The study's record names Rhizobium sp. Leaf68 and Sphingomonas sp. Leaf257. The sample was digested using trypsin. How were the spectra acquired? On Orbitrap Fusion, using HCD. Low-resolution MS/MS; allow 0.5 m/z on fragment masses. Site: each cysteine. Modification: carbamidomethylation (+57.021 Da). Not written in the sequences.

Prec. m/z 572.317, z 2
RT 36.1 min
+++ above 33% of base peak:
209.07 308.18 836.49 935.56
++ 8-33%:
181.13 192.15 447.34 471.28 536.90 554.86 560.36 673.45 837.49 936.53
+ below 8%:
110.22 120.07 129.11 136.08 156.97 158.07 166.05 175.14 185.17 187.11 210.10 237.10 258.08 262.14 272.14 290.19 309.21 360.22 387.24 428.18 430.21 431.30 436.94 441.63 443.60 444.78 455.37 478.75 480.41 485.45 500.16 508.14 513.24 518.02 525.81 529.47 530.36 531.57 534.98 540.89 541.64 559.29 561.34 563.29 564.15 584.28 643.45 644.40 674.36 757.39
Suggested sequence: AHVYLINASR
Chance of being right: 99%
PTMs: none | Calculated mass: 1142.6196 Da | Bonds covered: 8 of 9 | Neutral mass: 1142.619 Da | Order not fixed by the main ion series: N7-A8
Assignments: [(175.14, "y1"), (262.14, "y2"), (447.34, "y4"), (560.36, "y5"), (673.45, "y6"), (836.49, "y7"), (935.56, "y8"), (536.90, "y9²⁺"), (209.07, "b2"), (308.18, "b3"), (471.28, "b4"), (584.28, "b5"), (430.21, "y4-NH3"), (192.15, "b2-NH3"), (290.19, "b3-H2O"), (181.13, "a2"), (110.22, "Imm-H"), (136.08, "Imm-Y"), (561.34, "y5 13C"), (674.36, "y6 13C"), (837.49, "y7 13C"), (936.53, "y8 13C")]